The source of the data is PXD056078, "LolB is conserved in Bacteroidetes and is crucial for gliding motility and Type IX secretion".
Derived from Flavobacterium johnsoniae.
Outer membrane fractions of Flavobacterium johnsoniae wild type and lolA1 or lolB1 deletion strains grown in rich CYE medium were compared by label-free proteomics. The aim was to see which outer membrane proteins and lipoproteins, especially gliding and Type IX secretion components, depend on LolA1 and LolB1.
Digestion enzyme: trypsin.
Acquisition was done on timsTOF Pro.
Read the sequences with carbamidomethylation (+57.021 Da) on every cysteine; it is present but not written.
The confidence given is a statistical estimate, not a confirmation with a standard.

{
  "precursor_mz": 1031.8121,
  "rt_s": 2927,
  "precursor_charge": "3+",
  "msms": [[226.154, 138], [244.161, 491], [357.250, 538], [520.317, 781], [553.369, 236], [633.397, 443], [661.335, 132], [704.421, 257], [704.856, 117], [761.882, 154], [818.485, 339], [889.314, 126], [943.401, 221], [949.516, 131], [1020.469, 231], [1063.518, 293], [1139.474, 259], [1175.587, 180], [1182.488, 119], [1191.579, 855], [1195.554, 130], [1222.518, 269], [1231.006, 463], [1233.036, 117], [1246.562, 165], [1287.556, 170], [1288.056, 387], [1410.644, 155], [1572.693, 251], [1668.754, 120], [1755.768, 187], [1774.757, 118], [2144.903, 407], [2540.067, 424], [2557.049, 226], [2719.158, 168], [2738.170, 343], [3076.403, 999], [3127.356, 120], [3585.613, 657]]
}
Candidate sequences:
#1 VLLGGLTCDSDDYYNSEQNMNAIYLPK (probable)
Elemental formula: C134H205N33O47S2
Matched intensity: 40%
Cleavages seen: 10 of 26
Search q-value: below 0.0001
Precursor neutral mass: 3092.414 Da
Residues whose order the peaks leave open: V1-L6, T7-D12, N15-N19, P26-K27
Identified fragments: 244.161 y2 | 357.250 y3 | 520.317 y4 | 633.397 y5 | 704.421 y6 | 818.485 y7 | 949.516 y8 | 553.369 b6 | 1246.562 b12 | 1572.693 b14 | 2144.903 b19 | 226.154 y2-H2O | 1755.768 b16-H2O | 2557.049 b23-NH3 | 2719.158 b24-H2O